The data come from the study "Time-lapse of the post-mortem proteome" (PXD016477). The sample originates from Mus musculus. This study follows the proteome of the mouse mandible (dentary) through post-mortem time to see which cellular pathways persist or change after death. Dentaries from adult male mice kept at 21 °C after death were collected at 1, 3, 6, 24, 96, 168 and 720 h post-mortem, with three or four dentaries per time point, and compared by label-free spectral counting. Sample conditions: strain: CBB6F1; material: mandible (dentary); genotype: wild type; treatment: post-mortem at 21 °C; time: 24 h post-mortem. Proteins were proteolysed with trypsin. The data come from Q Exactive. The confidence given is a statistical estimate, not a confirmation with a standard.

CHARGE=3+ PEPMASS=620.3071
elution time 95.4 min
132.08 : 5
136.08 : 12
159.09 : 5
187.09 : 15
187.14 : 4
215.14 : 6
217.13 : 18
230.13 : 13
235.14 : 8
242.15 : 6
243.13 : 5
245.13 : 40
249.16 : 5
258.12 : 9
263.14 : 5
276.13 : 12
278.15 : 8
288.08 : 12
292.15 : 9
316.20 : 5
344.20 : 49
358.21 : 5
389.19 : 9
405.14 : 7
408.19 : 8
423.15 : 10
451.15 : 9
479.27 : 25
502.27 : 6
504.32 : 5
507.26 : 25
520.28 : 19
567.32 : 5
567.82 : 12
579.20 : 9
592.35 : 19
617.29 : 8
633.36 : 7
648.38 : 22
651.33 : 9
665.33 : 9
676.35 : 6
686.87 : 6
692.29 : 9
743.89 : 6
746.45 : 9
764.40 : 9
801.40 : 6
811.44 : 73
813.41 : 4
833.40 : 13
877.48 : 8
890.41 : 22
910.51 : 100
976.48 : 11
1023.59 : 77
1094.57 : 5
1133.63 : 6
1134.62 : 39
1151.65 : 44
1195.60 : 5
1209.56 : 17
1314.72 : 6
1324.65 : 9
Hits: {"AWDDGYQIVYKLEMK": "99%"}
Modifications: none | Calculated mass: 1857.8971 Da | Matched intensity: 55% | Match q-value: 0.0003 | Source protein: Olfactomedin-like protein 3 (Olfml3, Q8BK62) | Precursor neutral mass: 1857.899 Da | Cleavage: one end was not made by the enzyme
Peak annotations: imm Y at 136.08, imm W at 159.09, LE-CO internal at 215.14, a2 at 230.13, VY-CO internal at 235.14, QI internal at 242.15, LE internal at 243.13, b2 at 258.12, VY internal at 263.14, y2 at 278.15, DDG internal at 288.08, y3-H2O at 389.19, DDGY internal at 451.15, y4-H2O at 502.27, IVYK internal at 504.32, y4 at 520.28, y9-H2O^2 at 567.32, y9-NH3^2 at 567.82, y5 at 648.38, y12^2 at 743.89, y13^2 at 801.40, y6 at 811.44, y7 at 910.51, y8 at 1023.59, y9-H2O at 1133.63, y9-NH3 at 1134.62, y9 at 1151.65, y10 at 1314.72